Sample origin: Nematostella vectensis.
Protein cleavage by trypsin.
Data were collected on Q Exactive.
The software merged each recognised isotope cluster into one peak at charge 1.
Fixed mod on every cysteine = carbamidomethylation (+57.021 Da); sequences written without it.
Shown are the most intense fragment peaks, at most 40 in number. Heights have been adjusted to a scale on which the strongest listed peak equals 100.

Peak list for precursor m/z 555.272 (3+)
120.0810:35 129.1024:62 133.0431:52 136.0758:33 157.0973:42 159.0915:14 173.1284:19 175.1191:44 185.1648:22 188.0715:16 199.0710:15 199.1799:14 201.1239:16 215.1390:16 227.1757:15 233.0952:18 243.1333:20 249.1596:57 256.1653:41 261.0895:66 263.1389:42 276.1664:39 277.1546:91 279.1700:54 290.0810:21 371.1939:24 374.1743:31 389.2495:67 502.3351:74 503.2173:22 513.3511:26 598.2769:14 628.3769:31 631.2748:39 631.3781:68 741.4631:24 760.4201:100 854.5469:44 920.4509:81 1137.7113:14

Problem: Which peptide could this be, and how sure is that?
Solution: MELEQICEELLTR
P(correct): 99%

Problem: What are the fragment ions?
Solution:
imm. C(cam): 133.04
y_1+: 175.12
internal-LL-CO: 199.18
internal-LT: 215.14
internal-LL: 227.18
a_2+: 233.10
internal-EL: 243.13
b_2+: 261.09
y_2+: 276.17
internal-CE: 290.08
internal-LEQ: 371.19
b_3+: 374.17
y_3+: 389.25
y_4+: 502.34
b_4+: 503.22
b_5+: 631.27
y_5+: 631.38
y_6+: 760.42
y_7+: 920.45

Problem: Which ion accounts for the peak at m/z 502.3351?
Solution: The signal at m/z 502.3351 corresponds to y_4+, namely the last 4 residues (LLTR), charge 1+.